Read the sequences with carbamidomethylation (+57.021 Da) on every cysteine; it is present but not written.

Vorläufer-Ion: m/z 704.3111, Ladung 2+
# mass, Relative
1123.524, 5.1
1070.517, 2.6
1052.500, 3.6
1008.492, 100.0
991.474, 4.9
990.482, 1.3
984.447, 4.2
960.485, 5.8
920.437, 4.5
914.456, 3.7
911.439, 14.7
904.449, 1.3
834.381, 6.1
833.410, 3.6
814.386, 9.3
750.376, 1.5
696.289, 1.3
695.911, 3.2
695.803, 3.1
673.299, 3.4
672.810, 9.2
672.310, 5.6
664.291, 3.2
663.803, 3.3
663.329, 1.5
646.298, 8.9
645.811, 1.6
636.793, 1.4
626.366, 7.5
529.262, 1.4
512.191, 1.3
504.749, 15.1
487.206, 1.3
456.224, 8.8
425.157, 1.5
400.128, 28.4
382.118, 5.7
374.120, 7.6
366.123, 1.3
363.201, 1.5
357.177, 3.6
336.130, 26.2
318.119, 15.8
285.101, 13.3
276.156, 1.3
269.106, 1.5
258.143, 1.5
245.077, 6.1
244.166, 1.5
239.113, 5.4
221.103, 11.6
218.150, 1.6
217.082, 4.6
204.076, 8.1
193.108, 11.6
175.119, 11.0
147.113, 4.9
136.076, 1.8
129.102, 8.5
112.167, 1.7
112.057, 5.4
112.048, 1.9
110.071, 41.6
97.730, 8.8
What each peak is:
175.119 → y1+
646.298 → y5+
814.386 → y7+
911.439 → y8+
456.224 → y8++
1008.492 → y9+
504.749 → y9++
1123.524 → y10+
285.101 → b2+
400.128 → b3+
990.482 → y9-H2O+
991.474 → y9-NH3+
221.103 → b2-CH4SO+
336.130 → b3-CH4SO+
382.118 → b3-H2O+
672.310 → prec-CH4SO++
695.803 → prec-NH3++
363.201 → internal PPPA
110.071 → H immonium
672.810 → prec-CH4SO++ isotope
Assignment: HM[Oxidation]DPPPAPMQDR
Probability: 0.99
Molecular formula: C58H90N18O19S2 | Backbone bonds with an ion: 6 of 11 | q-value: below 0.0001 | Protein: Microtubule-associated protein 1B (Map1b, P14873) | Position in protein: 2193-2204 | Residues the ladder does not order: H1-M2, P6-A7, P8-D11

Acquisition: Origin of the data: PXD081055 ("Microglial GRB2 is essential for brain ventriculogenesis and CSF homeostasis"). This one is from Mus musculus. Sample conditions: material: whole brain; genotype: wild type (Grb2 fl/fl control). Protease for the digest: trypsin. Note that the data were acquired on Q Exactive Plus with HCD fragmentation.